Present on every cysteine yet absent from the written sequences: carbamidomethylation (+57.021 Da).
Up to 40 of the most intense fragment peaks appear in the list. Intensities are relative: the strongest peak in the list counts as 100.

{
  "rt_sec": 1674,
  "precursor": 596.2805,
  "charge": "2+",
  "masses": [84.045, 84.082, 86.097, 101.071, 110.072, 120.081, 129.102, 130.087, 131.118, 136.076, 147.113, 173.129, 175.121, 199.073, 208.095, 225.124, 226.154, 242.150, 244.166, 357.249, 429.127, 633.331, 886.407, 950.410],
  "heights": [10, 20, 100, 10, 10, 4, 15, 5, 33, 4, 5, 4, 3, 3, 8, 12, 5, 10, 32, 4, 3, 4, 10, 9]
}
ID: LQDDSEM[+15.9949]LPK
Match confidence: 99%
Calculated mass: 1190.5489 Da | Error: -2.1 ppm | Matched intensity: 75% | Cleavages seen: 5 of 9 | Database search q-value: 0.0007 | Protein match: Nibrin (NBN, O60934)
Marked peaks: 84.045 = imm. E-H2O, 84.082 = imm. K-NH3, 86.097 = imm. L/I, 101.071 = imm. Q, 129.102 = y1-H2O, 130.087 = y1-NH3, 147.113 = y1, 225.124 = b2-NH3, 226.154 = y2-H2O, 242.150 = b2, 244.166 = y2, 357.249 = y3, 633.331 = y5, 950.410 = y8

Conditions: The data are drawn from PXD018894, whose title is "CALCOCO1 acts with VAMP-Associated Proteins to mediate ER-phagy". Sample species: Homo sapiens. Recorded for this sample: strain: Flp-In T-REx HEK293; material: cell lysate; genotype: stable expression of EGFP-CALCOCO1; treatment: bait: EGFP-CALCOCO1; extract: GFP immunoprecipitate. The protease used was trypsin. Acquired on Q Exactive with HCD.